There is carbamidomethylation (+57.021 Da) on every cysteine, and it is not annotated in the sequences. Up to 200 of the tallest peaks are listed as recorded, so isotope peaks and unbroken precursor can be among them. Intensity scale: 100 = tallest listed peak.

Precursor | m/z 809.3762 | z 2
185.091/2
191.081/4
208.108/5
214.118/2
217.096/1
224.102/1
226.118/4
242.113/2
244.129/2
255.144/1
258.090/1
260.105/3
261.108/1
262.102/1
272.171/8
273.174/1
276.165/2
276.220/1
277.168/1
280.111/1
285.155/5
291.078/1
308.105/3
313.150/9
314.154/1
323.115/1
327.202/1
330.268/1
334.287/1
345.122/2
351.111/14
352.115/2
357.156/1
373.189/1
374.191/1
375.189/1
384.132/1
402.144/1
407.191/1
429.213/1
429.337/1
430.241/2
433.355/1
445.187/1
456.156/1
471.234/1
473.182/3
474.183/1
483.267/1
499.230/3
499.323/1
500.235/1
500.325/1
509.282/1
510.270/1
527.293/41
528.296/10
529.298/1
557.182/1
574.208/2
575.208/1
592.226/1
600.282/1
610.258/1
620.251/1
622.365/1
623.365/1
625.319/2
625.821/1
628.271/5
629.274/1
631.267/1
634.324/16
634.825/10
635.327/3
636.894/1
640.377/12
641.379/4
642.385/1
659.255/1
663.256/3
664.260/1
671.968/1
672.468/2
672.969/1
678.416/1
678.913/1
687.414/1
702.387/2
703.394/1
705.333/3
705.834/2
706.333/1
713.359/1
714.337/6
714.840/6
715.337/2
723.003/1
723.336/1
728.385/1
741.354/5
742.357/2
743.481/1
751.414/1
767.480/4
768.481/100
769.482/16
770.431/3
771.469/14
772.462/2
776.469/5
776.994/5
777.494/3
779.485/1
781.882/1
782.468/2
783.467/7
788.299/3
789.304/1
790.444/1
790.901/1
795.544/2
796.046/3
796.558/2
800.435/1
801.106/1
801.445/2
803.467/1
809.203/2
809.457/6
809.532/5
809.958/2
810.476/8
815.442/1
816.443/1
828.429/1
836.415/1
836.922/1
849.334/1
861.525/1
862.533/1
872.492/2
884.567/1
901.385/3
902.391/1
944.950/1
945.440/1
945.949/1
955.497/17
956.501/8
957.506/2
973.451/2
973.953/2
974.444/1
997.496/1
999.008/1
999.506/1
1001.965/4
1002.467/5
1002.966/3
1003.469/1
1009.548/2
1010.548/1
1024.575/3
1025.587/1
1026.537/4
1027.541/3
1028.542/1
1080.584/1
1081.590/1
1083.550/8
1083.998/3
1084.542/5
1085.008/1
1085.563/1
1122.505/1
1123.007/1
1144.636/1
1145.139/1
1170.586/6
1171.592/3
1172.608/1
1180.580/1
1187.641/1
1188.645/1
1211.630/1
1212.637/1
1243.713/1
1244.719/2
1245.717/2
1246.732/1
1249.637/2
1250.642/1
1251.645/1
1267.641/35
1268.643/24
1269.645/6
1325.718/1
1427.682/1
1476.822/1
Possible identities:
* [Carbamyl]-FCPSGAWELPGTPR (confidence 99%)
Monoisotopic mass: 1616.7406 Da; Matched intensity: 47%; Protein match: General transcription factor 3C polypeptide 2 (GTF3C2, Q8WUA4); Residues: 475-488; Organism: Homo sapiens; Neutral mass: 1616.738 Da; Residues whose order the peaks leave open: G11-T12, P13-R14
Assigned peaks: 185.09 = int(PS) | 191.08 = b1+ | 224.10 = int(PSG-H2O) | 242.11 = int(PSG) | 255.14 = y2-NH3+ | 258.09 = int(CP) | 272.17 = y2+ | 273.17 = y2+ M+1 | 313.15 = int(PSGA) | 314.15 = int(PSGA) M+1 | 323.12 = a2+ | 345.12 = int(CPS) | 351.11 = b2+ | 352.12 = b2+ M+1 | 402.14 = int(CPSG) | 429.21 = int(WEL) | 430.24 = y4+ | 499.23 = int(PSGAW) | 500.24 = int(PSGAW) M+1 | 509.28 = y5-H2O+ | 510.27 = y5-NH3+ | 527.29 = y5+ | 528.30 = y5+ M+1 | 529.30 = y5+ M+2 | 574.21 = b5-H2O+ | 575.21 = b5-H2O+ M+1 | 622.37 = y6-H2O+ | 625.32 = y12-H2O++ | 625.82 = y12-H2O++ M+1 | 628.27 = int(PSGAWE) | 629.27 = int(PSGAWE) M+1 | 634.32 = y12++ | 634.83 = y12++ M+1 | 635.33 = y12++ M+2 | 640.38 = y6+ | 641.38 = y6+ M+1 | 642.39 = y6+ M+2 | 663.26 = b6+ | 664.26 = b6+ M+1 | 705.33 = y13-H2O++ | 705.83 = y13-H2O++ M+1 | 706.33 = y13-H2O++ M+2 | 714.34 = y13++ | 714.84 = y13++ M+1 | 715.34 = y13++ M+2 | 751.41 = y7-H2O+ | 849.33 = b7+ | 955.50 = y8+ | 956.50 = y8+ M+1 | 957.51 = y8+ M+2 | 1026.54 = y9+ | 1027.54 = y9+ M+1 | 1028.54 = y9+ M+2 | 1083.55 = y10+ | 1170.59 = y11+ | 1171.59 = y11+ M+1 | 1249.64 = y12-H2O+ | 1250.64 = y12-H2O+ M+1 | 1251.65 = y12-H2O+ M+2 | 1267.64 = y12+ | 1268.64 = y12+ M+1 | 1269.65 = y12+ M+2 | 1427.68 = y13+

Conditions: This sample is of Homo sapiens origin. Conditions of this sample: strain: BT-474; material: cultured breast cancer cells; extract: full proteome, hydrophilic strong anion exchange fractionation; fraction: 6. Proteins were subjected to digestion with trypsin. The method of fragmentation was HCD.